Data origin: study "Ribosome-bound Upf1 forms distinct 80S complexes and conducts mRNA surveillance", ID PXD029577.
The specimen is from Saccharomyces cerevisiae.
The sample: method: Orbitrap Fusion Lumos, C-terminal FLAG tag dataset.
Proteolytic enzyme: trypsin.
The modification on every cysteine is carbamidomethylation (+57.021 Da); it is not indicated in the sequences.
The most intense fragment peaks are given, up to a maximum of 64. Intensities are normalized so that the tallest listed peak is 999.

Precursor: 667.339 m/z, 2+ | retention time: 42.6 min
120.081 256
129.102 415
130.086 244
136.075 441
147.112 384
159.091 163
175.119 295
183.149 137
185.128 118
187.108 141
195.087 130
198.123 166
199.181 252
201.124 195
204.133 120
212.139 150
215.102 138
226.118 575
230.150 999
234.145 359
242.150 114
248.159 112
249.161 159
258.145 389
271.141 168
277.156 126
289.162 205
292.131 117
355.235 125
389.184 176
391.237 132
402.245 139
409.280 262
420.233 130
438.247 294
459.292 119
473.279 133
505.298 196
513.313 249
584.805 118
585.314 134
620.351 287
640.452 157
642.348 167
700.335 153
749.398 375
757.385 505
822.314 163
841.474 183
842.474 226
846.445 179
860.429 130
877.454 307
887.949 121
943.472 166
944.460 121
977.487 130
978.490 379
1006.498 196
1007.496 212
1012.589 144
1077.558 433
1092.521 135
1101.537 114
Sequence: VDLEQEFALGGR (confidence 0.99)
Intensity explained: 20%
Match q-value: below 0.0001
Protein match: Chromatin modification-related protein EAF3 (EAF3, Q12432)
Species: Saccharomyces cerevisiae
Precursor neutral mass: 1332.663 Da
Marked peaks:
mz,ion
749.398,y7
877.454,y8
175.119,y1
620.351,y6
120.081,F immonium
1007.496,y9 M+1
289.162,y3
1006.498,y9
187.108,a2
402.245,y4
215.102,b2
473.279,y5
860.429,y8-17